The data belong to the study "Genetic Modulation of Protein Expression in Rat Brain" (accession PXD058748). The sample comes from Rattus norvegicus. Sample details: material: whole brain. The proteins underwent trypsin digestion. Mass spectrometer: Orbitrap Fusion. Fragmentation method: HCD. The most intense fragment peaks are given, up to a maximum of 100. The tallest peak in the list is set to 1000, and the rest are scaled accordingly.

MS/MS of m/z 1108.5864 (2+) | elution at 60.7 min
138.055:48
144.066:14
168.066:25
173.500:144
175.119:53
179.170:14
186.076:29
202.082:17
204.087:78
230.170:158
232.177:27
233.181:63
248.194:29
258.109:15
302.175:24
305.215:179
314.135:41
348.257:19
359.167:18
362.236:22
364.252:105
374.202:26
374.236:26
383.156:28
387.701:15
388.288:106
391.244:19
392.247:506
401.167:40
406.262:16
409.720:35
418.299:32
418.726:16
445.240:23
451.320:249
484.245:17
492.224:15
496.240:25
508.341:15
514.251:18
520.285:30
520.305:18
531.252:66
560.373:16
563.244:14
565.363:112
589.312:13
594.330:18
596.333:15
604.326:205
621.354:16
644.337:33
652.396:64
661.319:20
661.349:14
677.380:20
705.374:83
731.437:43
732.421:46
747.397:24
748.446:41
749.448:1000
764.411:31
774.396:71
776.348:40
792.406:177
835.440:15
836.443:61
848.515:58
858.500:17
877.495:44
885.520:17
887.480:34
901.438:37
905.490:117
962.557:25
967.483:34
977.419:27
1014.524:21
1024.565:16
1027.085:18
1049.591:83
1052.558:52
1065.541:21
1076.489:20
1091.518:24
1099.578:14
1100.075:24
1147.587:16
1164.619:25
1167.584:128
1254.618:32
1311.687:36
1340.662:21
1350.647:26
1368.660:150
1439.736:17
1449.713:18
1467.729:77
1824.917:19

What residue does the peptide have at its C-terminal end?
Lysine (K).

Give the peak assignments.
202.082: internal-SN, 305.215: tag ion, 314.135: internal-PDT, 364.252: a1, 392.247: b1, 401.167: internal-PDTS, 451.320: y1, 514.251: internal-PDTSI, 565.363: y2, 604.326: b3, 652.396: y3, 661.319: internal-PDTSIF, 677.380: a4, 705.374: b4, 731.437: y4-H2O, 732.421: y4-NH3, 747.397: y11-H2O++, 749.448: y4, 764.411: a5, 774.396: b5-H2O, 792.406: b5, 848.515: y5, 877.495: a6, 887.480: b6-H2O, 905.490: b6, 962.557: y6, 1024.565: a7, 1049.591: y7, 1052.558: b7, 1099.578: parent-H2O++, 1100.075: parent-NH3++, 1147.587: y8-NH3, 1164.619: y8, 1167.584: b8, 1254.618: b9, 1311.687: y9, 1340.662: a10, 1350.647: b10-H2O, 1368.660: b10, 1439.736: a11, 1449.713: b11-H2O, 1467.729: b11, 1824.917: y14

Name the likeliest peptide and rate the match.
(tmtpro)-SPDTSIFDSNVPSNK(tmtpro) (99%)